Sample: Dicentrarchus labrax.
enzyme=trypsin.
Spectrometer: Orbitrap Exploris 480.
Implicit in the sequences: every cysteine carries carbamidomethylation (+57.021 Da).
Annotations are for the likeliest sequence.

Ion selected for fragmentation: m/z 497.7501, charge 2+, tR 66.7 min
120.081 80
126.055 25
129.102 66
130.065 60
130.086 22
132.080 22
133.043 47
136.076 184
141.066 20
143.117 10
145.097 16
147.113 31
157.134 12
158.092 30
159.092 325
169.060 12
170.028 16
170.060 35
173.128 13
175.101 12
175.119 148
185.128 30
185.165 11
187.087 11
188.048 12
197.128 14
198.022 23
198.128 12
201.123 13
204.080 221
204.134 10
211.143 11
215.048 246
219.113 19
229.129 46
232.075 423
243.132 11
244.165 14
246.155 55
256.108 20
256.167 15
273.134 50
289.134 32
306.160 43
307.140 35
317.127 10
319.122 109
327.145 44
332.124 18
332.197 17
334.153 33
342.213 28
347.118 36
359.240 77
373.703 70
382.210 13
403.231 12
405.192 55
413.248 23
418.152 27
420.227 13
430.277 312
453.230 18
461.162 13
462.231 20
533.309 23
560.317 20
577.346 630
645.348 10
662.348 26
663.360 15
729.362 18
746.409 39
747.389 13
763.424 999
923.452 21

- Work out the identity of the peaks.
  175.119 → y1 +R
246.155 → y2 +A
359.240 → y3 +L
430.277 → y4 +A
577.346 → y5 +F
763.424 → y6 +W
923.452 → y7 +C
462.231 → y7++
232.075 → b2 +AC
418.152 → b3 +W
158.092 → y1-NH3
229.129 → y2-NH3
342.213 → y3-NH3
413.248 → y4-NH3
560.317 → y5-NH3
373.703 → y6-NH3++
204.080 → a2
157.134 → internal AL-CO
185.128 → internal AL
219.113 → internal FA
256.167 → internal ALA
306.160 → internal WF-CO
319.122 → internal CW-CO
332.197 → internal FAL
334.153 → internal WF
347.118 → internal CW
403.231 → internal FALA
405.192 → internal WFA
120.081 → imm. F
133.043 → imm. C(cam)
159.092 → imm. W

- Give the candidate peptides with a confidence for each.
  ACWFALAR
Conf.: 99%

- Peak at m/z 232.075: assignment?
  Ion: b2. m/z: 232.075. Corresponds to the first 2 residues (AC), charge 1+.